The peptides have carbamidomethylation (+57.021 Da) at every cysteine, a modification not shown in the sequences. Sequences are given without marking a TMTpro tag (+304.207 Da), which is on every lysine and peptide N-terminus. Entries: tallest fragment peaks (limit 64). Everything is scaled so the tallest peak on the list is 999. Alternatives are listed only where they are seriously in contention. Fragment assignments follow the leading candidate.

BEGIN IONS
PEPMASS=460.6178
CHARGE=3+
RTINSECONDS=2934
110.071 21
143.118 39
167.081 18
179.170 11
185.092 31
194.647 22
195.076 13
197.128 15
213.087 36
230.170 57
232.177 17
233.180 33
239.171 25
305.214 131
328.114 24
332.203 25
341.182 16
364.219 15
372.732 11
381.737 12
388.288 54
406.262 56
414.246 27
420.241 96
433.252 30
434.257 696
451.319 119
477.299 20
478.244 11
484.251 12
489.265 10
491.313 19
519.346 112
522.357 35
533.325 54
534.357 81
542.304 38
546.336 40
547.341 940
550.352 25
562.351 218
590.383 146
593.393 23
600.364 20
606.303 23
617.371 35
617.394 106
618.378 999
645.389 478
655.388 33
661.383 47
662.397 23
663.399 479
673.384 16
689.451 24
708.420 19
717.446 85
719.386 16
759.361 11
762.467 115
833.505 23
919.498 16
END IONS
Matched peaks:
internal-PD-CO 185.092
internal-VP 197.128
internal-PD 213.087
tag ion 305.214
y3(2+) 332.203
y4-H2O(2+) 372.732
y4(2+) 381.737
y1 451.319
a3 590.383
b3-H2O 600.364
b3 618.378
y3-H2O 645.389
y3 663.399
a4 689.451
b4 717.446
y4 762.467
Candidates:
* ALEVPDK (55%)
Measured neutral mass: 1378.832 Da

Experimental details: The sample material stems from Rattus norvegicus. The sample: material: hippocampus; time: aged (70 weeks old at start); tmt mix: ethanol gavage and water gavage rats; fraction: 22. Enzyme used for proteolysis: trypsin. The mass spectrometer used for acquisition was Q Exactive HF.